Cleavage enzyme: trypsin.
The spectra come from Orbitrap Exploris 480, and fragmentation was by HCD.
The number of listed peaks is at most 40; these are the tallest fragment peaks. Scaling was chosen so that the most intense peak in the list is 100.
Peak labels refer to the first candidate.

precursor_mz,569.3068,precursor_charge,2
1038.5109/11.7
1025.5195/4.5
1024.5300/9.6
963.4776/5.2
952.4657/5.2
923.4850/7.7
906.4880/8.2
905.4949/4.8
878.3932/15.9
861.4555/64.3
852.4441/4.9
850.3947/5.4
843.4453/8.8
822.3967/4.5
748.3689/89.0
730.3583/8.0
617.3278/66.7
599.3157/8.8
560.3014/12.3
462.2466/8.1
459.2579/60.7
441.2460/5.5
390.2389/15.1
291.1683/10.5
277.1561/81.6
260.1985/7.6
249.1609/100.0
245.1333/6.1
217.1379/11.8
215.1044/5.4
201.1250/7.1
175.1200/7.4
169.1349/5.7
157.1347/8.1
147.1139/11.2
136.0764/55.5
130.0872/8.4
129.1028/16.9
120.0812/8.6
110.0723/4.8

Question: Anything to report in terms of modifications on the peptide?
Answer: Negative.

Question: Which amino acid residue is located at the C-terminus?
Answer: The residue is lysine (K).

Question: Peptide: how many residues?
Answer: It contains 11 residues.

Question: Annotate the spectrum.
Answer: 147.1139 -> y1, 291.1683 -> y3, 459.2579 -> y5, 560.3014 -> y6, 617.3278 -> y7, 748.3689 -> y8, 861.4555 -> y9, 1024.5300 -> y10, 277.1561 -> b2, 390.2389 -> b3, 129.1028 -> y1-H2O, 130.0872 -> y1-NH3, 441.2460 -> y5-H2O, 599.3157 -> y7-H2O, 730.3583 -> y8-H2O, 843.4453 -> y9-H2O, 249.1609 -> a2, 217.1379 -> int(IM-CO), 245.1333 -> int(IM), 136.0764 -> imm. Y

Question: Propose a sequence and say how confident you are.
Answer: LYIMGTPASGK (very strong, 99%)

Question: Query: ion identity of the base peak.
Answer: m/z 249.1609 = a2; the first 2 residues (LY), charge 1+, minus CO.

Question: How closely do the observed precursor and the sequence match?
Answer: The calculated m/z equals 569.3023; accordingly, the error equals +8.0 ppm.